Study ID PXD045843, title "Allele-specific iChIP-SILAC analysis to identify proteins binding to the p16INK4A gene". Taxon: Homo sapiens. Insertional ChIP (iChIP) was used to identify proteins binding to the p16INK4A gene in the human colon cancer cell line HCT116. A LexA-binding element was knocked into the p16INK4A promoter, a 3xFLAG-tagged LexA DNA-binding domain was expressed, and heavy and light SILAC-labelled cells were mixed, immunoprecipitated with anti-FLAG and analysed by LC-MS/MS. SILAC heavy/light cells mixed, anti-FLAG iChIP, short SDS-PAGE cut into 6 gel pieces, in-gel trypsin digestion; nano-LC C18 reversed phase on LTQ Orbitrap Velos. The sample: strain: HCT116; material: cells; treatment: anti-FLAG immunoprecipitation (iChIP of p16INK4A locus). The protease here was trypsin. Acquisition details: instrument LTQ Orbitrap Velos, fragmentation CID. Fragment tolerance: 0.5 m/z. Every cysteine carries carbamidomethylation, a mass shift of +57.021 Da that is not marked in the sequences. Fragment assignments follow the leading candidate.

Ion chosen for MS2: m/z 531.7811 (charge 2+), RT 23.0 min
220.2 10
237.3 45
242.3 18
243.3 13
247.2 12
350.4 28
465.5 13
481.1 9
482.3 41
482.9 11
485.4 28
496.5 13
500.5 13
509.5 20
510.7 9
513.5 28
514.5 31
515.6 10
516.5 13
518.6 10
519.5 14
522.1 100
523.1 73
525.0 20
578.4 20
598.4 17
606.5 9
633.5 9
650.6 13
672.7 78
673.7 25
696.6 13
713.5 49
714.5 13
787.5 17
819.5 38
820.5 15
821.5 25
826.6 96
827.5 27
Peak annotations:
| m/z | ion |
|---|---|
| 242.3 | y_2 +GR[Label:13C(6)15N(4)] |
| 485.4 | y_5 +GAD |
| 598.4 | y_6 +I |
| 713.5 | y_7 +D |
| 826.6 | y_8 +I |
| 482.3 | y_9++ +H |
| 237.3 | b_2 +VH |
| 350.4 | b_3 +I |
| 465.5 | b_4 +D |
| 578.4 | b_5 +I |
| 821.5 | b_8 +GAD |
| 714.5 | y_7 iso1 |
| 827.5 | y_8 iso1 |
Ranked matches:
1) VHIDIGADGR[Label:13C(6)15N(4)] | very strong, 99%
PTMs: a heavy SILAC label on R10; Formula: C38[13C]6H73N11[15N]4O15; Calculated mass: 1061.5493 Da; Precursor mass error: -1.6 ppm; Bonds covered: 6 of 9; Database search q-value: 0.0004; Source protein: Heterogeneous nuclear ribonucleoprotein H3 (HNRNPH3, P31942)